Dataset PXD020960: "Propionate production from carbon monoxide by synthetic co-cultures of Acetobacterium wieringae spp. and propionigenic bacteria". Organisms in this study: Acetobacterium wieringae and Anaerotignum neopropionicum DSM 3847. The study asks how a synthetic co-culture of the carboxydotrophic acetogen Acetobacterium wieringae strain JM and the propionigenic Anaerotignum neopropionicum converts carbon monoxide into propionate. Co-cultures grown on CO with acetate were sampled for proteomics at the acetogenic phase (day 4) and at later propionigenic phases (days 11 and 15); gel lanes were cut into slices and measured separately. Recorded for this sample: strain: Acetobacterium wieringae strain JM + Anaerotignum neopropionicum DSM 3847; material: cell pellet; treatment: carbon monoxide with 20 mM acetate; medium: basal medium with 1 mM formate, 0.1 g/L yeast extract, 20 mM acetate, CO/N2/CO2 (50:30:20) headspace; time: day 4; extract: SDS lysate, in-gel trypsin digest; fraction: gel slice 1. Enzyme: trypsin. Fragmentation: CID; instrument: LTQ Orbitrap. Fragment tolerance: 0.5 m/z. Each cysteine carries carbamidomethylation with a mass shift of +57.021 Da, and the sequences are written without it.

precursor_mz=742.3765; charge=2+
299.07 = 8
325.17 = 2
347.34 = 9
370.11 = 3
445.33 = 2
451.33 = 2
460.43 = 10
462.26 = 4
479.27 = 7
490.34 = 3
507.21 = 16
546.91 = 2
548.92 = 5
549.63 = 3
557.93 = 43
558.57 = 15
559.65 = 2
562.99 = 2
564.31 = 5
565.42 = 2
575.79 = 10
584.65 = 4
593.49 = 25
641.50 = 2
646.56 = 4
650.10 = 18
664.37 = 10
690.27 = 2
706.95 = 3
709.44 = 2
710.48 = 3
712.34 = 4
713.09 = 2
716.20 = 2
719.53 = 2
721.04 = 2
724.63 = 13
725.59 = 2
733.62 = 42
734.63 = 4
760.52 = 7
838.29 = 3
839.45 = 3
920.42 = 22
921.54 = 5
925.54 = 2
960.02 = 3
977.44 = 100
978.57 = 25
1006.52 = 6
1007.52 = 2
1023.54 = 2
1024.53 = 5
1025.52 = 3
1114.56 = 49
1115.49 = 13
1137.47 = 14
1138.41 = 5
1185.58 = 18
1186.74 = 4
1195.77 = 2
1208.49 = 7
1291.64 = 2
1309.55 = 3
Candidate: ANIAHGCNSVIATR - 70% or ANIAHGCNSVLATR - 25%
The sequence fits with Ile and with Leu.
Fragment assignments, assuming the first: 299.07 b3, 347.34 y3, 370.11 b4, 460.43 y4, 479.27 a5, 490.34 b5-17, 507.21 b5, 557.93 y10(2+), 564.31 b6, 565.42 b6 iso1, 593.49 y11(2+), 650.10 y12(2+), 706.95 y13(2+), 733.62 precursor-18(2+), 760.52 y7, 838.29 b8, 920.42 y8, 921.54 y8 iso1, 977.44 y9, 978.57 y9 iso1, 1006.52 b10-18, 1024.53 b10, 1025.52 b10 iso1, 1114.56 y10, 1115.49 y10 iso1, 1137.47 b11, 1138.41 b11 iso1, 1185.58 y11, 1186.74 y11 iso1, 1208.49 b12, 1291.64 b13-18, 1309.55 b13